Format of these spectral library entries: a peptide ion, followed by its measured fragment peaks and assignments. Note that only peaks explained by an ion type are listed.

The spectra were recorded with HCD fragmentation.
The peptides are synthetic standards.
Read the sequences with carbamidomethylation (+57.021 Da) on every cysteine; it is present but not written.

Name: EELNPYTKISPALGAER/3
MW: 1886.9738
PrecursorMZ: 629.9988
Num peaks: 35
136.075 92 Imm-Y
141.102 96 internal PA-CO
169.097 117 internal PA
171.113 56 internal LG
175.119 140 y1
201.123 62 internal IS
228.134 215 internal LN
231.097 102 a2
241.081 86 b2-H2O
242.149 57 internal ALG
259.092 272 b2
354.165 128 b3-H2O
357.200 356 y7++
362.171 58 internal PYT
400.716 104 y8++
432.219 320 y4
468.207 103 b4-H2O
490.264 103 internal PYTK
545.305 159 y5
571.829 73 y11++
579.295 71 b10-H2O++
616.336 68 y6
623.993 88 prec-H2O+++
624.324 185 prec-NH3+++
653.361 64 y12++
690.383 107 internal PYTKIS
692.882 70 y13-H2O++
701.887 999 y13++
713.393 703 y7
758.908 314 y14++
800.426 361 y8
815.452 218 y15++
913.506 98 y9
1070.552 67 b9-H2O
1157.583 69 b10-H2O
Probability: 99%

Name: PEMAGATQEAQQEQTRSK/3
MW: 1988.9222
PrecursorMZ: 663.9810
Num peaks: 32
129.102 39 y1-H2O
199.107 165 a2
227.102 433 b2
234.143 19 y2
358.143 144 b3
429.183 78 b4
491.292 20 y4
538.277 37 y9++
557.232 48 b6
602.797 18 y10++
657.976 188 prec-H2O+++
658.306 303 prec-NH3+++
666.829 37 y11++
717.355 120 y12++
748.392 24 y6
752.870 72 y13++
768.336 17 b8-H2O
772.867 19 y14-NH3++
781.381 468 y14++
786.342 16 b8
807.885 17 y15-H2O++
808.388 19 y15-NH3++
816.899 411 y15++
873.912 41 y16-NH3++
876.454 35 y7
882.419 999 y16++
937.934 24 y17-H2O++
938.432 37 y17-NH3++
946.943 296 y17++
986.417 16 b10
1004.502 23 y8
1075.540 19 y9
Probability: 99%

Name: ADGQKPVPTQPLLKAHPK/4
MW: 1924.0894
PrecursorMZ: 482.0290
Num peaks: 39
129.102 138 y1-H2O
159.076 103 a2
169.133 25 internal PV-CO
186.087 27 internal GQ
187.071 154 b2
197.128 18 internal PV
226.155 18 y2-H2O
244.165 130 y2
299.153 27 b6++
301.114 18 internal DGQ
309.155 64 internal PTQ-H2O
325.223 24 internal KPV
327.165 43 internal PTQ
348.687 18 b7++
354.141 33 b4-H2O
372.152 26 b4
410.583 268 y11+++
452.261 18 y4
452.292 131 y8++
477.527 33 prec-H2O++++
477.777 35 prec-NH3++++
500.247 41 b5
507.810 59 y9-NH3++
516.321 36 y9++
518.655 54 y14+++
566.845 95 y10++
579.285 28 b6-H2O
606.366 132 y11-H2O++
615.371 999 y11++
618.691 345 y17+++
660.418 24 internal PLLKAH
664.905 26 y12++
678.355 25 b7-H2O
693.440 36 y6
696.367 100 b7
704.427 42 y13-H2O++
713.432 221 y13++
777.479 29 y14++
903.577 188 y8
Probability: 99%